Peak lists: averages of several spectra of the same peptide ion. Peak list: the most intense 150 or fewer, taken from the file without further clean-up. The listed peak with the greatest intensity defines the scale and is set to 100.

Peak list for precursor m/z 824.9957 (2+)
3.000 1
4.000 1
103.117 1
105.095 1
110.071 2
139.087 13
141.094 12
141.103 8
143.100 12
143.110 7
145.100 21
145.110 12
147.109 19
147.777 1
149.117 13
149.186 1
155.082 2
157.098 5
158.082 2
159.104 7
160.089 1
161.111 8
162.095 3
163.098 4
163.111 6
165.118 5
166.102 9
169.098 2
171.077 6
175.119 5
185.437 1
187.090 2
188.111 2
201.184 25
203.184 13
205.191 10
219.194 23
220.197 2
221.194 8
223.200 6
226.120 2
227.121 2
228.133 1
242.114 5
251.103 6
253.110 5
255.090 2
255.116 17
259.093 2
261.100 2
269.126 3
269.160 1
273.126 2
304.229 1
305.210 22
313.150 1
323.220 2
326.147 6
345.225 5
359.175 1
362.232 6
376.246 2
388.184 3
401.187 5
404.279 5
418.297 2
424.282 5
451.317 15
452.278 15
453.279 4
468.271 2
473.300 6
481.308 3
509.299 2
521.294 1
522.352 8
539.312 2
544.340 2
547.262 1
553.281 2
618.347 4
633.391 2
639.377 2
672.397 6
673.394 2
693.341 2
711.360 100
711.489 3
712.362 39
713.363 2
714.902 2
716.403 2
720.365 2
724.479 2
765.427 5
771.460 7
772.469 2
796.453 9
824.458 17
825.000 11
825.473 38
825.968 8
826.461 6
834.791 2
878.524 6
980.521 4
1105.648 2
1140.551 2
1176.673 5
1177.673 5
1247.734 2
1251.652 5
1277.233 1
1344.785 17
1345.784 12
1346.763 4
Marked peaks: y1 +K(+304.21) 451.317 | y2 +A 522.352 | y4 +NE 765.427 | y5 +I 878.524 | y8 +GAV 1105.648 | y9 +A 1176.673 | y10 +A 1247.734 | b2 +(+304.21)-PA 473.300 | b3 +A 544.340 | b5 +GA 672.397 | b6 +V 771.460 | y3-H2O 633.391 | p++ 825.000 | intact tag 305.210 | b5 M+1 673.394 | b6 M+1 772.469 | y9 M+1 1177.673
Likeliest peptide: (+304.21)-PAAGAVINEAK(+304.21) [probable]
Mods: an iTRAQ 8-plex tag on the N-terminus and an iTRAQ 8-plex tag on K11 | Formula: C59[13C]14H125N19[15N]2O21 | Theoretical neutral mass: 1647.9769 Da | Share of listed intensity explained: 14% | Bond coverage: 8 of 10 | Protein match: Phenylalanine--tRNA ligase alpha subunit (pheS, P08312) | Residues whose order the peaks leave open: G4-A5, N8-E9

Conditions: The sample was sourced from Escherichia coli. Frag. method: HCD.